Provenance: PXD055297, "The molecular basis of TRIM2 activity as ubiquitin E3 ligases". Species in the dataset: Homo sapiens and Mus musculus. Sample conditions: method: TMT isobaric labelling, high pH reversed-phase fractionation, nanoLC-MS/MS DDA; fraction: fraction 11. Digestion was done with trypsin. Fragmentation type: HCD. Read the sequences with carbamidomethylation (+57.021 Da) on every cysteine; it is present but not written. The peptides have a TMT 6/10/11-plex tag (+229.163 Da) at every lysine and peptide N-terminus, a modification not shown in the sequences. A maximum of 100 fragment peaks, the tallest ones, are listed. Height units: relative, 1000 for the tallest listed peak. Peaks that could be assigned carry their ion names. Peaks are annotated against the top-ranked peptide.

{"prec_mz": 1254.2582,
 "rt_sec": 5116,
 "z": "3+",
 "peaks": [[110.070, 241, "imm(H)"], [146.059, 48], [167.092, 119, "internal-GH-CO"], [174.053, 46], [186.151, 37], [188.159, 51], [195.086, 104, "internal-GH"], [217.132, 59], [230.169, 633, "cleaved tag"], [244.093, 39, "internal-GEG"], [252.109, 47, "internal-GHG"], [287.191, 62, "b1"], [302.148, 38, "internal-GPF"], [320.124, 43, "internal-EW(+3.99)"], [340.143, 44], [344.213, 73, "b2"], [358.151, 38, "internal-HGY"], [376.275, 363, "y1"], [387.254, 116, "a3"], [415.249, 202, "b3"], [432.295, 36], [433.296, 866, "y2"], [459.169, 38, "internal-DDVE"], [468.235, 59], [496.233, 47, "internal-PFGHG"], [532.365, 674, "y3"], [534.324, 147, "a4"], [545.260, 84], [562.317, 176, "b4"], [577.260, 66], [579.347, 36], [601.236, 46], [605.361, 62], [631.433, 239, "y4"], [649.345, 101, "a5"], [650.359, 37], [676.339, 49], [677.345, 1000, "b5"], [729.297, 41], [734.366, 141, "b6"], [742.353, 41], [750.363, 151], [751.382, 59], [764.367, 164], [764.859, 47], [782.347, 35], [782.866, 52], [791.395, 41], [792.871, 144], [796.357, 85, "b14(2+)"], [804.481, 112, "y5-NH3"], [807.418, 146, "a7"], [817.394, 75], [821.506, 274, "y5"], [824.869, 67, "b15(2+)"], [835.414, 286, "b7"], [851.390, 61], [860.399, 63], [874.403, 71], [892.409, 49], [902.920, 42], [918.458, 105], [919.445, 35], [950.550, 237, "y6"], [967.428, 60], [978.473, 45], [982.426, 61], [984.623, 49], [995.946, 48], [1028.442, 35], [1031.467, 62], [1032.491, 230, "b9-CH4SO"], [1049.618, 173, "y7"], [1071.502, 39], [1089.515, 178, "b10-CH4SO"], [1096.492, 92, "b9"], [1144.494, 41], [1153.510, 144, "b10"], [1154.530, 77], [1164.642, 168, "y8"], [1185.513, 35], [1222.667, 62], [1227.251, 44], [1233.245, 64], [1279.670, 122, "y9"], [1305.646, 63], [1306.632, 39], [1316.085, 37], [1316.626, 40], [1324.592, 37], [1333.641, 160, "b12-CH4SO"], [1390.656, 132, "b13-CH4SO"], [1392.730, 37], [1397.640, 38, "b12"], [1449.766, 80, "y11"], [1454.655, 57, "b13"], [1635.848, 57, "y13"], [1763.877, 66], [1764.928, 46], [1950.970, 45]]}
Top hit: GGAFDGTM(+15.99)NGPFGHGYGEGAGEGIDDVEW(+3.99)VVGK
Certainty: 0.90
Mods: oxidation on M8 and oxidation to kynurenine on W29 | Monoisotopic mass: 3759.7517 Da | Measured neutral mass: 3759.753 Da | Order not fixed by the main ion series: M8-N9, P11-F12, Y16-A20, G21-E22, G23-I24